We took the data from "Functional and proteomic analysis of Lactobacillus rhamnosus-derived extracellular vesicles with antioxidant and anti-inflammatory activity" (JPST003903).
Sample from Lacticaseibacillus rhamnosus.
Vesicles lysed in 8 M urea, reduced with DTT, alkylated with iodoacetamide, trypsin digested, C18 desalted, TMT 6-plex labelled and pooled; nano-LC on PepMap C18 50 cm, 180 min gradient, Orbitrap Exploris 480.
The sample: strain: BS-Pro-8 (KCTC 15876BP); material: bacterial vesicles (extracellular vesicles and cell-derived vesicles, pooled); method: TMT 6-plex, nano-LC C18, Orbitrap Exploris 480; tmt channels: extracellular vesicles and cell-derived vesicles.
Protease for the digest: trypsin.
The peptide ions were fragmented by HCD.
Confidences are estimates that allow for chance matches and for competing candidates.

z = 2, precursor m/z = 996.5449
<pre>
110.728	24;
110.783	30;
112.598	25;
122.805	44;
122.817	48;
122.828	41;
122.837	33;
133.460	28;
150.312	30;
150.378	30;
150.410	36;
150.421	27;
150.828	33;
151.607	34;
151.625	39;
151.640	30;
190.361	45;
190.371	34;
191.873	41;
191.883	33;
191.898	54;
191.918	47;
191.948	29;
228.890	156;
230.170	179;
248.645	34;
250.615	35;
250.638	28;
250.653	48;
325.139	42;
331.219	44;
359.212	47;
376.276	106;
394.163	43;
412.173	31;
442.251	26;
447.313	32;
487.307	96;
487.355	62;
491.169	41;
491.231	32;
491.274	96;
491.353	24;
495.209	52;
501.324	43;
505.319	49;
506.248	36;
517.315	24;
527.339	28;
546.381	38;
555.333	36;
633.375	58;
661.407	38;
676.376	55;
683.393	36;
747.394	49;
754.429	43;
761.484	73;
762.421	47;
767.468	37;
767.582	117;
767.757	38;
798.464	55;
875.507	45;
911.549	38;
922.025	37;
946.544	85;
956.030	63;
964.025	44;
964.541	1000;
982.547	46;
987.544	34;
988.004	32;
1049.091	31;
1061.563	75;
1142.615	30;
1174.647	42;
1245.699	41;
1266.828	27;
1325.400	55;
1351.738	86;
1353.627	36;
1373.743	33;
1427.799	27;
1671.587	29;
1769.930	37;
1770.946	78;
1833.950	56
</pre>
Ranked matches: {"[TMT6plex]-EM[Oxidation]IQALDALEQEK[TMT6plex]": "99%"}
Formula: C80[13C]8H148N18[15N]2O29S; Theoretical neutral mass: 1991.0651 Da; Error: +5.1 ppm; Source protein: Transcription termination/antitermination protein NusA (nusA, A0A853J2B6); Order not fixed by the main ion series: none
Labelled peaks: 230.17 is tag ion, 331.22 is a1, 359.21 is b1, 376.28 is y1, 442.25 is b2-CH4SO, 487.31 is y2-H2O, 505.32 is y2, 506.25 is b2, 555.33 is b3-CH4SO, 633.38 is y3, 683.39 is b4-CH4SO, 747.39 is b4, 754.43 is b5-CH4SO, 762.42 is y4, 875.51 is y5, 946.54 is y6, 964.54 is p-CH4SO++, 982.55 is b7-CH4SO, 987.54 is p-H2O++, 1061.56 is y7, 1174.65 is y8, 1245.70 is y9, 1373.74 is y10